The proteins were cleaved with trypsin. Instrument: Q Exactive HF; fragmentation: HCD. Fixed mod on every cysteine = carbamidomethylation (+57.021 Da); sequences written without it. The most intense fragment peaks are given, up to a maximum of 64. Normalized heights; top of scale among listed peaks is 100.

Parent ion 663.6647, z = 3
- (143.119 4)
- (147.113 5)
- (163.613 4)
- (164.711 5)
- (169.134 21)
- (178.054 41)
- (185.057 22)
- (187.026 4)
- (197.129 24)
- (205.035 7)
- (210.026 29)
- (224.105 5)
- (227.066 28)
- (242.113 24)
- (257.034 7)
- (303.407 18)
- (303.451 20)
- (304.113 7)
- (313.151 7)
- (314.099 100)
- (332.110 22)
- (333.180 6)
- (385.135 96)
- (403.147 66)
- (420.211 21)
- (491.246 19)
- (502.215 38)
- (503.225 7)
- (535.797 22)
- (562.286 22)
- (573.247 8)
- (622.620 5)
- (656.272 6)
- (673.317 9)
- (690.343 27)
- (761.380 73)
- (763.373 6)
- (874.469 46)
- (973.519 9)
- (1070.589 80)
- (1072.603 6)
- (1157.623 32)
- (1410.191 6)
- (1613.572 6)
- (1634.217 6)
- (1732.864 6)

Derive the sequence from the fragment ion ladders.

The neutral mass is 1987.972 Da for the 3+ precursor at m/z 663.6647.

y-ion ladder, read starting at the C-terminus, from H2O plus a proton (19.018):
y1 147.113: +128.095 = K
y 333.180: +186.067 = tentatively W, or A + D, or E + G, order unknown
y 420.211: +87.031 = S
y 491.246: +71.035 = A
y 562.286: +71.040 = A
y 690.343: +128.057 = Q
y 761.380: +71.037 = A
y 874.469: +113.089 = L/I
y 973.519: +99.050 = V
y 1070.589: +97.070 = P
y 1157.623: +87.034 = S
From: last y ion; to: whole peptide (MH+); difference: 831.36 = a stretch that the mass alone does not identify

We read the b series from the N-terminus, starting from a proton (1.007):
b 332.110: +331.103 = a stretch that the mass alone does not identify
b 403.147: +71.037 = A
b 502.215: +99.068 = V
b 573.247: +71.032 = A

Joining the ladders at b 573.247 and y 1157.623: 259.12 = tentatively C(+57.02) + V, or K + M, or M + Q, order unknown

What the steps support is [331.103]AVA[259.12]SPVLAQAAS[186.067]K; they leave the rest open. I and L are not distinguished.

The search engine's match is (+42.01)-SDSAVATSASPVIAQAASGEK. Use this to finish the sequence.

- (+42.01)-SDS: calculated 331.102, observed 331.103
- TSA: calculated 259.117, observed 259.12
- GE: calculated 186.064, observed 186.067
Total: 1987.970 Da calculated, 1987.972 Da from the precursor.

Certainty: 99%
Assigned peaks: 314.099 is b3-H2O; 385.135 is b4-H2O; 1070.589 is y11; 761.380 is y8; 403.147 is b4; 874.469 is y9; 502.215 is b5; 1157.623 is y12; 227.066 is b2-H2O; 690.343 is y7; 197.129 is int. PV; 562.286 is y6; 332.110 is b3; 535.797 is y11^2; 169.134 is int. PV-CO; 420.211 is y4; 491.246 is y5; 673.317 is y7-NH3; 973.519 is y10; 573.247 is b6; 304.113 is a3; 333.180 is y3; 147.113 is y1